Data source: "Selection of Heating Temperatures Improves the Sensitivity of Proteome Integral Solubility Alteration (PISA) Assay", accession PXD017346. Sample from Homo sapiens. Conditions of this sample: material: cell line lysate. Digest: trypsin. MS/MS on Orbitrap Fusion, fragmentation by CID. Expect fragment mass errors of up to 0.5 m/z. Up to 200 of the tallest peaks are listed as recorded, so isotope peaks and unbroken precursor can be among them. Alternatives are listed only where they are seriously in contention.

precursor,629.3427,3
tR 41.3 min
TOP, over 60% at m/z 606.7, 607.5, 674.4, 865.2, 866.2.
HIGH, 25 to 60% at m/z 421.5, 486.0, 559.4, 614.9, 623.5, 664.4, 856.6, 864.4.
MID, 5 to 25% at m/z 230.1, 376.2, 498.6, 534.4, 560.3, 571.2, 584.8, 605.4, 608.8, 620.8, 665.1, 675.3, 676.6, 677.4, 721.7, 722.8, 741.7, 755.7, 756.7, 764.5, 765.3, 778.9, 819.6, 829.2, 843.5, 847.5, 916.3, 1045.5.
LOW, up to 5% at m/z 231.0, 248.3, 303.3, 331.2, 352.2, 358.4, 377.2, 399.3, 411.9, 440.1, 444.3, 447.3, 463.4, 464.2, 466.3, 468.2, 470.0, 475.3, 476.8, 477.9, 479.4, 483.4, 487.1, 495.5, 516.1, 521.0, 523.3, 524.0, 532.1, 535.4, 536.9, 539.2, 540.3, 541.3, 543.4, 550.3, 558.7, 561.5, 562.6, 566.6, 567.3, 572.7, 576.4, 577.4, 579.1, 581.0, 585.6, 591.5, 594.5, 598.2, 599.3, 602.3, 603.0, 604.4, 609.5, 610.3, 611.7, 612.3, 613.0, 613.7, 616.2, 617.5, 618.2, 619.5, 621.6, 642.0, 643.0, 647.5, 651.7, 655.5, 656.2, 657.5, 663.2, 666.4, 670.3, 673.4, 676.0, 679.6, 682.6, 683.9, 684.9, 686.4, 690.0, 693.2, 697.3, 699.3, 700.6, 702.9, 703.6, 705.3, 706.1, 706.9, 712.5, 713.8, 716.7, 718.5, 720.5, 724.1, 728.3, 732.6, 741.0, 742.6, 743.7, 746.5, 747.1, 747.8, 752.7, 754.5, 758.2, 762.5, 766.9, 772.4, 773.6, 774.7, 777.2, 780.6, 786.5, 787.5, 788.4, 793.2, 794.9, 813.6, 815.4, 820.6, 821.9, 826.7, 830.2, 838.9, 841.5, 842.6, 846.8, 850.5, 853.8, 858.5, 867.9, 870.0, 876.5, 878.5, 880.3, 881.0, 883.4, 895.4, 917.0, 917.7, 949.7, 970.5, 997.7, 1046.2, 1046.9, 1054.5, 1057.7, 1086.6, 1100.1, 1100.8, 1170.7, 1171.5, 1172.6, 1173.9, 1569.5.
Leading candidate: no confident match
Measured neutral mass: 1885.006 Da